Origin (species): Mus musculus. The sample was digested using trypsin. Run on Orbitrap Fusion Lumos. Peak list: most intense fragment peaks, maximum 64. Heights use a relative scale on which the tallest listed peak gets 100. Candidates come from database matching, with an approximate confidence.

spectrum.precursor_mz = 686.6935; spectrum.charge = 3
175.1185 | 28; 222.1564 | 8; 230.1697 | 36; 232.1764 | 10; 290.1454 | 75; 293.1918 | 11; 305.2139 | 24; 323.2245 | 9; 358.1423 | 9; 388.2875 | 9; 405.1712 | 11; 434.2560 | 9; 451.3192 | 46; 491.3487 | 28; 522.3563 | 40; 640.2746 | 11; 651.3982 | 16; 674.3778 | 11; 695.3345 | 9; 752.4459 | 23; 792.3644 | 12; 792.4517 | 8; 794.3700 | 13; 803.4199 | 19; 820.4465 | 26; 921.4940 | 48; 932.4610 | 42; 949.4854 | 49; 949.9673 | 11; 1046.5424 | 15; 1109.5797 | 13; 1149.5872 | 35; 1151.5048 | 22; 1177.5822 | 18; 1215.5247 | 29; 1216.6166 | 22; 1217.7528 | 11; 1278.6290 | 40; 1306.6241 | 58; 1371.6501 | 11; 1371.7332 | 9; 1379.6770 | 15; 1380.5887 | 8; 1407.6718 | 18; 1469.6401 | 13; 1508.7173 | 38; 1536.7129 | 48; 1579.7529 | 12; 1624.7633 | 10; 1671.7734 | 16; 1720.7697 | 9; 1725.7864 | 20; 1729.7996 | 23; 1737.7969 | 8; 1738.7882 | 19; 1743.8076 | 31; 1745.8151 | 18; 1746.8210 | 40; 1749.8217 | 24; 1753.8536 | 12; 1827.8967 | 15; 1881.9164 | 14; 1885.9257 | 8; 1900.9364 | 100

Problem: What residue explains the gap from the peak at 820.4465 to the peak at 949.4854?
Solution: The gap equals 129.0389 and corresponds to glutamate (E), which has a residue mass of 129.0426.

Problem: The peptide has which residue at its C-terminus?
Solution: Lysine (K)

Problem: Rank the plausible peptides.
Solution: (+304.21)-ERTEEPMETEAK(+304.21)
Confidence: 0.99

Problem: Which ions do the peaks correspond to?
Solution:
* 1306.6241 = b8
* 949.4854 = b5
* 921.4940 = a5
* 1536.7129 = b10
* 451.3192 = y1
* 932.4610 = b5-17
* 522.3563 = y2
* 1278.6290 = a8
* 1508.7173 = a10
* 1149.5872 = a7
* 820.4465 = b4
* 305.2139 = cleaved tag
* 752.4459 = y4
* 803.4199 = b4-17
* 1407.6718 = b9
* 1177.5822 = b7
* 651.3982 = y3
* 1046.5424 = b6
* 1379.6770 = a9
* 1109.5797 = y7
* 674.3778 = b3-17
* 358.1423 = internal EPM
* 695.3345 = b9-18^2
* 434.2560 = b1
* 792.4517 = a4

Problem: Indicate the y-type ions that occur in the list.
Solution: y1, y2, y3, y4 and y7.

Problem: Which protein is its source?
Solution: Chromodomain-helicase-DNA-binding protein 4 (Chd4, Q6PDQ2), residues 1628 to 1639.

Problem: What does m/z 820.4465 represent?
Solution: mz=820.4465; ion=b4; description=the first 4 residues (ERTE), charge 1+

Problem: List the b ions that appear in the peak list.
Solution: b1, b4, b5, b6, b7, b8, b9 and b10.